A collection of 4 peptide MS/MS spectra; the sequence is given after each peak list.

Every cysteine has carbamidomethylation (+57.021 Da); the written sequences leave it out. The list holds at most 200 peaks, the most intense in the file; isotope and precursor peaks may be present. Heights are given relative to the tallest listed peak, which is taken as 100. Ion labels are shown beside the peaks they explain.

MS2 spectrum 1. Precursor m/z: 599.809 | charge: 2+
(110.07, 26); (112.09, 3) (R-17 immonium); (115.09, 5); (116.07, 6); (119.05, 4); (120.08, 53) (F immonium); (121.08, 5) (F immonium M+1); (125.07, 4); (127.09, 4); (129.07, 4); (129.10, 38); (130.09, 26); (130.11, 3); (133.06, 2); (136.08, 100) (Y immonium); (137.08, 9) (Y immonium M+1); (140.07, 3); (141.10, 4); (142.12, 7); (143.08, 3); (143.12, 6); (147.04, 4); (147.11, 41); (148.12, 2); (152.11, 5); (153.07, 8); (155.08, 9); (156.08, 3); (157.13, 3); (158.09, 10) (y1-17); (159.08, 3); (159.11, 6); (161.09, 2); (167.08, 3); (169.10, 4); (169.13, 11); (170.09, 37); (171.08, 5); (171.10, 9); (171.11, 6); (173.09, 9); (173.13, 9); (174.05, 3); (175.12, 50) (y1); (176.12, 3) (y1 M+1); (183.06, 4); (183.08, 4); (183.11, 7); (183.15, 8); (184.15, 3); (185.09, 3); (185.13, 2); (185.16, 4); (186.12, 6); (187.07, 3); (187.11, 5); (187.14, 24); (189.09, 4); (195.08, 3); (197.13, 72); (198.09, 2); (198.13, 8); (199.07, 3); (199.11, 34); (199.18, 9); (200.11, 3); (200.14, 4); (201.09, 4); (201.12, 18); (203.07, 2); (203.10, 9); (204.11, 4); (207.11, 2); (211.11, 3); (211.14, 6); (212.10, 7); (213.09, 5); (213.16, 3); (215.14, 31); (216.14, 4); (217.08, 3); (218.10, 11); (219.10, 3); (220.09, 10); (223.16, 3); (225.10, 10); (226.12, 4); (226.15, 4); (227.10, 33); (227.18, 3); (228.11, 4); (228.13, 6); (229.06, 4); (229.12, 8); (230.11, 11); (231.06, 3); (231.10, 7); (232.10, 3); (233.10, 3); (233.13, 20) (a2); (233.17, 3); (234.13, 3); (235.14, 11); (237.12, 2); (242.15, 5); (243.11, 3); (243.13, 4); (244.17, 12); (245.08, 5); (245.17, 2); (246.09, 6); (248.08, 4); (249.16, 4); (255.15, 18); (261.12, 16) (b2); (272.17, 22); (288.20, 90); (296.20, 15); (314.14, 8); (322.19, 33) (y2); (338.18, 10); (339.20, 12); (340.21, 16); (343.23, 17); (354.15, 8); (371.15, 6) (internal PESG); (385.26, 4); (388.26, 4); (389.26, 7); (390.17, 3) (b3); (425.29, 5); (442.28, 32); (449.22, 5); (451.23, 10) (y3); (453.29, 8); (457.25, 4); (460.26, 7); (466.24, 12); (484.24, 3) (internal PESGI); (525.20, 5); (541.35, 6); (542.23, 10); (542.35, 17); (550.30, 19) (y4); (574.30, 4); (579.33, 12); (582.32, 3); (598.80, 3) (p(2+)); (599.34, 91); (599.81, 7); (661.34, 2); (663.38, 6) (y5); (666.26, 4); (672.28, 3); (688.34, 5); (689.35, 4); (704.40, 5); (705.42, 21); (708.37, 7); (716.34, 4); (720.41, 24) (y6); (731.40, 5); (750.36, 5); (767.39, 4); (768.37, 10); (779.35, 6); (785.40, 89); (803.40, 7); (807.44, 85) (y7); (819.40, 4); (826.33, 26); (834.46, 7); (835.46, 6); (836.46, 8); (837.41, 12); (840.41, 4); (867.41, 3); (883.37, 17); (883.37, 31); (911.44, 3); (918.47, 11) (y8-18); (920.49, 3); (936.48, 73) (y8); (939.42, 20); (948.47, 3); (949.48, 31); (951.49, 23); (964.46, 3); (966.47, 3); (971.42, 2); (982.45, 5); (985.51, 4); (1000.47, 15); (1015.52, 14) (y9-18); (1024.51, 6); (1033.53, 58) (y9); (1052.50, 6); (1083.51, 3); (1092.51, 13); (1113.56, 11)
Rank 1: YPESGIVEFR isolated at M+2 [0.90]
Residues the ladder does not order: none

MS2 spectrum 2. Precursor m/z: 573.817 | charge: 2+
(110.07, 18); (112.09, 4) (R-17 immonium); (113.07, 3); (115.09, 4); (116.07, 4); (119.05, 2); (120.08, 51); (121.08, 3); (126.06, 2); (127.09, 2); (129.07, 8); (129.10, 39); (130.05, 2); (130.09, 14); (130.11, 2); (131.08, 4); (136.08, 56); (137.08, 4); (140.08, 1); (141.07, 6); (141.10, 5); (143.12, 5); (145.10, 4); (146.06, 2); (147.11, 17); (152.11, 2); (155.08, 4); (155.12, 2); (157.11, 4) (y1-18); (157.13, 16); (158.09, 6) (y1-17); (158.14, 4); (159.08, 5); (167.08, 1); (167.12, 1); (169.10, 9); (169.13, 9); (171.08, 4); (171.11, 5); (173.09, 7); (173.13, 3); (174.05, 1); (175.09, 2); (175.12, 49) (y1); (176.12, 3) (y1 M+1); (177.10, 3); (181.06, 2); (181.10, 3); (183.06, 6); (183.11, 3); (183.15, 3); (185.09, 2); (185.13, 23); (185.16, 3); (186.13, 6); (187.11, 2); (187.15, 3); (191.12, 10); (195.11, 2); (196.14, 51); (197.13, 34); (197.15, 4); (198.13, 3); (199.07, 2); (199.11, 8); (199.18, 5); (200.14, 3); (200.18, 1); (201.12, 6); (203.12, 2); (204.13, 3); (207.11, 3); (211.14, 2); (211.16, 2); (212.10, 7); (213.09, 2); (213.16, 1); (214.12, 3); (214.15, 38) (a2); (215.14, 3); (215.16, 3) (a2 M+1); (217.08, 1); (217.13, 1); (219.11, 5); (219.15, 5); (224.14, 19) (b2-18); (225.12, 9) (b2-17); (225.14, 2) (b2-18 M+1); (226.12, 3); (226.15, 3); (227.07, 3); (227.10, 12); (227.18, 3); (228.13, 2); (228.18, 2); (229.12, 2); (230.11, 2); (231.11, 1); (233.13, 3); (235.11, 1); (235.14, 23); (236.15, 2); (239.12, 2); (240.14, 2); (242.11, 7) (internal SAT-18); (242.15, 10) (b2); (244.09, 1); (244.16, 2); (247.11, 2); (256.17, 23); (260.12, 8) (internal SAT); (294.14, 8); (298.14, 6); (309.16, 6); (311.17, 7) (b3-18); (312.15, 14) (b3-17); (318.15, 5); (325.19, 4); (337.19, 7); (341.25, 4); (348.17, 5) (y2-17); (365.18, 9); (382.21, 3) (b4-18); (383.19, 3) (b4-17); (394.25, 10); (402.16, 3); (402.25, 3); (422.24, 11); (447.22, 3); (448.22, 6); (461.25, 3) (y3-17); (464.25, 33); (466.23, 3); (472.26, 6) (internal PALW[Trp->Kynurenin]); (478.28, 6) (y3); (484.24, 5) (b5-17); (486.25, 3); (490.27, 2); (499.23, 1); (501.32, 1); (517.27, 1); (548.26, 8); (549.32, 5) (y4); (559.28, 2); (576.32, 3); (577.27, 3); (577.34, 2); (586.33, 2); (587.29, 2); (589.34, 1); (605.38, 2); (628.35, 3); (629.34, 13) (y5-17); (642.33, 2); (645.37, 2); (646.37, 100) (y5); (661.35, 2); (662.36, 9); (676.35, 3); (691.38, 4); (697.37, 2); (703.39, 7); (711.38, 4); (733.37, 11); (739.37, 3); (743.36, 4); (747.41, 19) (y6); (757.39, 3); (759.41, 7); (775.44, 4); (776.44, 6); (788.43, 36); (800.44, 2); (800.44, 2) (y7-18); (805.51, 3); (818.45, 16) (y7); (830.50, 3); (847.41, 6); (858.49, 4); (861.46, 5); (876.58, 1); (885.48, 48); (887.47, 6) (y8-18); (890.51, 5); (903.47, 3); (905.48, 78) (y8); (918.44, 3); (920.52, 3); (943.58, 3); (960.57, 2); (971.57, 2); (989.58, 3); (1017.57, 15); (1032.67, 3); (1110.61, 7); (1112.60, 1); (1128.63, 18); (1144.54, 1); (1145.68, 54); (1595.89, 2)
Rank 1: QLSATPALW[Trp->Kynurenin]R [0.90]
Residues the ladder does not order: Q1-L2, L8-W9

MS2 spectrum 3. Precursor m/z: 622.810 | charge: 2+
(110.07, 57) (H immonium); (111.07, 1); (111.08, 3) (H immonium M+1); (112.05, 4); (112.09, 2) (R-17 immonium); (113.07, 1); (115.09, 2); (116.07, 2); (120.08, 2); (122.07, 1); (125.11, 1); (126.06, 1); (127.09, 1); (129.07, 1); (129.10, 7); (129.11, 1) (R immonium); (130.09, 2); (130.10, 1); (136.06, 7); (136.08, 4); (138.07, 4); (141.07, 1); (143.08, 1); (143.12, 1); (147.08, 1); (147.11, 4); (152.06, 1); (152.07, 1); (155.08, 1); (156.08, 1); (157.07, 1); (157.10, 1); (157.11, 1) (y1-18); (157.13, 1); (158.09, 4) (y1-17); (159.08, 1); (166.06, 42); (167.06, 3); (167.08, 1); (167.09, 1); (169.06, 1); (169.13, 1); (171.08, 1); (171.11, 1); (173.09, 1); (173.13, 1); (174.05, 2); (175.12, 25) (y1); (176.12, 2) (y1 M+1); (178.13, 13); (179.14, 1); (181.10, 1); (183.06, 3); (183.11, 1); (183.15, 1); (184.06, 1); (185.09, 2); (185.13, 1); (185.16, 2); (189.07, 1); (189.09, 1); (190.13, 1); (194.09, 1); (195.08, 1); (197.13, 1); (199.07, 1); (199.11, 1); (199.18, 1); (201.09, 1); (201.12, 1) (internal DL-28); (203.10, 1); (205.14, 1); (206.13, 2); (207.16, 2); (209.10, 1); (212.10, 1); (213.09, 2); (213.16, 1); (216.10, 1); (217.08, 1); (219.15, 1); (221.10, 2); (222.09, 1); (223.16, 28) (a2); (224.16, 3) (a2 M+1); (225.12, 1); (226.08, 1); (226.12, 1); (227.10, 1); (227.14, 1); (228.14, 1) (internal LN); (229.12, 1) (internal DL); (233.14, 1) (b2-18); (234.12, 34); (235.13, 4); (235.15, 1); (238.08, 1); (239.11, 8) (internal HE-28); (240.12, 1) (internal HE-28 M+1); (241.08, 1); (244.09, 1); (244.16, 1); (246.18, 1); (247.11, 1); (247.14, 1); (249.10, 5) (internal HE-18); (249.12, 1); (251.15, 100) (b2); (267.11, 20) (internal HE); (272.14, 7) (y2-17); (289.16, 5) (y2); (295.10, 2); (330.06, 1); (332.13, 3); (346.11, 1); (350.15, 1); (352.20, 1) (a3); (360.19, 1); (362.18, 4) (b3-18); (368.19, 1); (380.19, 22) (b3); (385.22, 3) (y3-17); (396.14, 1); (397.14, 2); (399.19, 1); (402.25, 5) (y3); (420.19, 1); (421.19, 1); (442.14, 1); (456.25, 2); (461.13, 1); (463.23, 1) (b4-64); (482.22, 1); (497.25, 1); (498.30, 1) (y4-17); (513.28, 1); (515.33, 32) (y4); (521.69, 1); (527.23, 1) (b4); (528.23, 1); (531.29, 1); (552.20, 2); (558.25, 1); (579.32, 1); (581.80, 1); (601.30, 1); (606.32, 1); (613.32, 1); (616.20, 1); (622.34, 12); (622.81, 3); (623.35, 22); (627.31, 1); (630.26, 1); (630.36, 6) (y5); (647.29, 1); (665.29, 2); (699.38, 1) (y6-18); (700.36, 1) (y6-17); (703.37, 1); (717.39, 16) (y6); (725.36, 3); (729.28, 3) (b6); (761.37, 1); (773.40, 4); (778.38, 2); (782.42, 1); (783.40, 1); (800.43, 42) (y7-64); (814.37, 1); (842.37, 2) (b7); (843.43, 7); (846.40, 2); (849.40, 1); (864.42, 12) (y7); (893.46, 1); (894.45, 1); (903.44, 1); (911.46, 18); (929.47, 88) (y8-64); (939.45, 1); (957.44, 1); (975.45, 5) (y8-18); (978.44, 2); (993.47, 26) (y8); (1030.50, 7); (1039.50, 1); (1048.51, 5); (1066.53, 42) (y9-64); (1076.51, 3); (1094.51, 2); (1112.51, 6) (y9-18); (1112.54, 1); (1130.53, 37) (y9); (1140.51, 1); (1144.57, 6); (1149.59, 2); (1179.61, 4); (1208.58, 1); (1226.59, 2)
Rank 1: LHEM[Oxidation]SDLLNR isolated at M+1 [0.99]
Residues the ladder does not order: none

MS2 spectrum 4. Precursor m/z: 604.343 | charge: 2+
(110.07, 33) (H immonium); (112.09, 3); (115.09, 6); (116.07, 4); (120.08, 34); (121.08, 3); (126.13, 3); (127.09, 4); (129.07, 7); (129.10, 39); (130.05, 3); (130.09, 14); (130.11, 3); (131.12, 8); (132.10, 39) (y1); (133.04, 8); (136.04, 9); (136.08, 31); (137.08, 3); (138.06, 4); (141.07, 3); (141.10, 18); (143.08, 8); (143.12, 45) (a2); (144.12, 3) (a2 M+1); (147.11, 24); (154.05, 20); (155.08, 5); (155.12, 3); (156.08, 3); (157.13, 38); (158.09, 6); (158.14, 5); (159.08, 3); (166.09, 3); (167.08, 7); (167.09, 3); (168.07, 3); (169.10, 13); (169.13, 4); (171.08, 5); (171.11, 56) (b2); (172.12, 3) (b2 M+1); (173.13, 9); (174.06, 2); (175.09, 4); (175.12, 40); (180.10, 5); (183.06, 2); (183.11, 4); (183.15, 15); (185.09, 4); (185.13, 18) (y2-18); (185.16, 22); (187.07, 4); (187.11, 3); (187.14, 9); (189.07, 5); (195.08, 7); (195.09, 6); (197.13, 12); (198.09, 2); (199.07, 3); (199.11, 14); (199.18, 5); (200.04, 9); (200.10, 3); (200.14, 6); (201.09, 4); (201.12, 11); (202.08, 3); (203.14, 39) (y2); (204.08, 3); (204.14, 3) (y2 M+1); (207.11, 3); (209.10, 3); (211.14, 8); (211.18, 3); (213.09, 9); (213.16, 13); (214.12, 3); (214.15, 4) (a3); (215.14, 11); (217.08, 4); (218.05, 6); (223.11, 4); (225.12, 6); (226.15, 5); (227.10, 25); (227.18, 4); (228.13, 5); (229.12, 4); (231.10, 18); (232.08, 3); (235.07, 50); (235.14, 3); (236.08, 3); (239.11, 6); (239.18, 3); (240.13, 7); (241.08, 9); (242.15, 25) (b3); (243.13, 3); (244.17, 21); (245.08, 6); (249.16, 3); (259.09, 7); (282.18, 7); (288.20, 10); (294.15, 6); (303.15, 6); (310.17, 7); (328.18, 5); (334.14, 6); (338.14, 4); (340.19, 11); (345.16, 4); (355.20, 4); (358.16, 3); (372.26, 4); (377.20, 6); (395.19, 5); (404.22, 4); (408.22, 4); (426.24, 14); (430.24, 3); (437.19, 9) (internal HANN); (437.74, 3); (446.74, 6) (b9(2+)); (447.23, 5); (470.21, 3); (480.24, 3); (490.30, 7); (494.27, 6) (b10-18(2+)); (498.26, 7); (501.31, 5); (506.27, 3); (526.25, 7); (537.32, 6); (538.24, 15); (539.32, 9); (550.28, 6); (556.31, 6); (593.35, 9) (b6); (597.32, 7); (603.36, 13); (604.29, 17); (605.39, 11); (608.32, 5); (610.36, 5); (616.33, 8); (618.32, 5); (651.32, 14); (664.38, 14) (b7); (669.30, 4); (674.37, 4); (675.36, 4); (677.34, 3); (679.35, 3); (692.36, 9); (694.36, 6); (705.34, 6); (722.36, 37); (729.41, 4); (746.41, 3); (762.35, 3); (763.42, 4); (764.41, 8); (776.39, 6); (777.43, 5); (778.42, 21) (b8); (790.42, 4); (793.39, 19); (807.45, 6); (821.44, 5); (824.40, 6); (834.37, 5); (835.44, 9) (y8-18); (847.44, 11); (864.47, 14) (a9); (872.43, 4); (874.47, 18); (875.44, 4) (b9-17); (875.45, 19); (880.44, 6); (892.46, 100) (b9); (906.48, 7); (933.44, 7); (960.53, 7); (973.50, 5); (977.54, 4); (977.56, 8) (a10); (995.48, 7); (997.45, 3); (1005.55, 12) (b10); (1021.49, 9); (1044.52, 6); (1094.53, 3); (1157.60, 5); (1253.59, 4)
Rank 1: VAAITHANNIAL [0.99]
Peptide ends: one end was not made by the enzyme
Residues the ladder does not order: V1-A2, I4-H6

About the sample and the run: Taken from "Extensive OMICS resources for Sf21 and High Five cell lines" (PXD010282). The study's record names Spodoptera frugiperda and Trichoplusia ni. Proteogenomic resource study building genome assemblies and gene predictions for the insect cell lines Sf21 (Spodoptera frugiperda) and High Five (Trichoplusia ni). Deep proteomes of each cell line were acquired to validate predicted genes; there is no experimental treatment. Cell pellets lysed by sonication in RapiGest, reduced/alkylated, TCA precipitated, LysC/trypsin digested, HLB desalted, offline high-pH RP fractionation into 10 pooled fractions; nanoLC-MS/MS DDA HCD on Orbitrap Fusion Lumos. Digested with trypsin. Multiply charged fragments may be listed at their singly charged m/z, since the data were charge-deconvoluted.